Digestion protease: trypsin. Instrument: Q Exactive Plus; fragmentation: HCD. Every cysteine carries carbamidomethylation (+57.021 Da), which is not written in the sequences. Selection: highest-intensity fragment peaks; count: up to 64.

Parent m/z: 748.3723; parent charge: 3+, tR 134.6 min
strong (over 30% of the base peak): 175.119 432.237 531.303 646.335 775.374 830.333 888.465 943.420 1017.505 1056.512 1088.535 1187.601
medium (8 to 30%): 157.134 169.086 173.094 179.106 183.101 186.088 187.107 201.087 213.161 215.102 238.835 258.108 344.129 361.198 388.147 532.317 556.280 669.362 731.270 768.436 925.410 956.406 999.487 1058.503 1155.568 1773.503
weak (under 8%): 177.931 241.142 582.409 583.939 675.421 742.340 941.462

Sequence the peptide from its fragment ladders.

The precursor at m/z 748.3723 with charge 3+ has a neutral mass of 2242.095 Da.

y ladder as read from the C-terminus, with water plus a proton (19.018) as the base:
y1 175.119: +156.101 = R
y2 361.198: +186.079 = W
y3 432.237: +71.039 = A
y4 531.303: +99.066 = V
y5 646.335: +115.032 = D
y6 775.374: +129.039 = E
y7 888.465: +113.091 = L/I
y8 1017.505: +129.040 = E
y9 1088.535: +71.030 = A
y10 1187.601: +99.066 = V
Taking the last y ion from MH+ leaves 1055.50 = a stretch of undetermined residues

b ions: N-terminus first, starting mass one proton (1.007):
b? 186.088: +185.081 = a gap that fits A + N, or G + Q (order open)
b? 388.147: +202.059 = a gap that fits A + M, or D + S (order open)
b? 731.270: +343.123 = a stretch of undetermined residues
b? 830.333: +99.063 = V
b? 943.420: +113.087 = L/I
b? 1056.512: +113.092 = L/I
b? 1155.568: +99.056 = V

What the steps support is <gap 185.081><gap 202.059><gap 343.123>VLLVAELEDVAWR; they leave the rest open. L is written for L/I.

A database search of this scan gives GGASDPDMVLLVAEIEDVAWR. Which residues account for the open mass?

The gap of 185.081 is GGA, calculated 185.080.
The gap of 202.059 is SD, calculated 202.059.
The gap of 343.123 is PDM, calculated 343.120.
Its calculated mass is 2242.094 Da, and the precursor gives 2242.095.

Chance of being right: 0.99
Interpreted peaks: 775.374 -> y6 | 1017.505 -> y8 | 888.465 -> y7 | 646.335 -> y5 | 1088.535 -> y9 | 943.420 -> b10 | 432.237 -> y3 | 531.303 -> y4 | 830.333 -> b9 | 1056.512 -> b11 | 175.119 -> y1 | 1187.601 -> y10 | 201.087 -> AE internal | 361.198 -> y2 | 187.107 -> DV-CO internal | 669.362 -> PDMVLL internal | 925.410 -> b10-H2O | 186.088 -> b3 | 556.280 -> PDMVL internal | 344.129 -> PDM internal | 1155.568 -> b12 | 213.161 -> VL internal | 388.147 -> b5 | 731.270 -> b8 | 999.487 -> y8-H2O | 173.094 -> AE-CO internal | 215.102 -> DV internal